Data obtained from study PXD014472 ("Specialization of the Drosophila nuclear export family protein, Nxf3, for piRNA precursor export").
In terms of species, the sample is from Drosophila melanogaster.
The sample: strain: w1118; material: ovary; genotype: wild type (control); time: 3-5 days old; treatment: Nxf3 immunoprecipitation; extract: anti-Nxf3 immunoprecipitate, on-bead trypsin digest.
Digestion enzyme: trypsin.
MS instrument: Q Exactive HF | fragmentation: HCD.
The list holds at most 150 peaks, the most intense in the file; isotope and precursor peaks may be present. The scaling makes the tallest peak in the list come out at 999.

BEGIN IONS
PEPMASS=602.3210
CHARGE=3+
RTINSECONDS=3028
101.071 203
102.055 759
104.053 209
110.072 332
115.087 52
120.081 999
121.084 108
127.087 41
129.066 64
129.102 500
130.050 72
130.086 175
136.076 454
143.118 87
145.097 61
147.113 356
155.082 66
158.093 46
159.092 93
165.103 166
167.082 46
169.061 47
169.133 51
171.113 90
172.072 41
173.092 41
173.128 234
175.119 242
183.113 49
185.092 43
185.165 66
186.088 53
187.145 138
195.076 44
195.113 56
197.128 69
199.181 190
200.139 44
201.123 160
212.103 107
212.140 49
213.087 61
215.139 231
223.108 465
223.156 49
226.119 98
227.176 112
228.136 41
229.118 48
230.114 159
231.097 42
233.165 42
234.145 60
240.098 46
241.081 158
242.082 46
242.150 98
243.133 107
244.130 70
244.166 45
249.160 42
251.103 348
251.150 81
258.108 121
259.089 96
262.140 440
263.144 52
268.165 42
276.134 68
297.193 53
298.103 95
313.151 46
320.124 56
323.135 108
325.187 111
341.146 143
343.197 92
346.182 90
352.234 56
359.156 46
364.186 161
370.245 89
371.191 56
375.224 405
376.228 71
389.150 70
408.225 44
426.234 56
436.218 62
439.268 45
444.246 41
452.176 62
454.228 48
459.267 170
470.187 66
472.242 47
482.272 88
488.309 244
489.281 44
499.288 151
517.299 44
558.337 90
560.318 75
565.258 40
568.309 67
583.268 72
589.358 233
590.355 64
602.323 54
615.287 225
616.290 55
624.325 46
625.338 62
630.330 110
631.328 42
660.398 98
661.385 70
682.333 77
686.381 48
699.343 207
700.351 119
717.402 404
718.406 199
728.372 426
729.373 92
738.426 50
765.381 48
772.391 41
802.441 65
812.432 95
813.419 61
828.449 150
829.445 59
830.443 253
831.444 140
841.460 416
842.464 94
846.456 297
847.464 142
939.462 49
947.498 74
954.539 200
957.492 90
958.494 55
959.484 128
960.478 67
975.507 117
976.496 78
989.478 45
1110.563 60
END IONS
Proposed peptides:
  KLQEMSLEEGATLLDK	very strong, 99%
Modified residues: none | Calculated mass: 1803.9288 Da | Precursor error: +6.8 ppm | Source protein: Vitellogenin-2 (Yp2, P02844) | Position in protein: 62-77 | Protein's organism: Drosophila melanogaster | Measured neutral mass: 1803.941 Da
Ion assignments: 102.06 E immonium, 129.10 y1-H2O, 262.14 y2, 375.22 y3, 147.11 y1, 846.46 y8, 830.44 b7, 488.31 y4, 589.36 y5, 104.05 M immonium, 699.34 b6-H2O, 101.07 Q immonium, 130.09 y1-NH3, 230.11 internal GAT, 499.29 b4, 828.45 y8-H2O, 847.46 y8 isotope, 831.44 b7 isotope, 959.48 b8, 258.11 internal EGA, 700.35 b6-H2O isotope, 975.51 y9, 630.33 b5, 212.10 internal GAT-H2O, 660.40 y6, 812.43 b7-H2O, 343.20 internal GATL, 957.49 y9-H2O, 370.25 b3, 376.23 y3 isotope, 244.13 y2-H2O, 389.15 internal QEM, 813.42 b7-NH3, 829.45 y8-H2O isotope, 352.23 b3-H2O, 371.19 internal LQE, 958.49 y9-H2O isotope, 263.14 y2 isotope, 240.10 internal EGA-H2O, 359.16 internal EGAT, 631.33 b5 isotope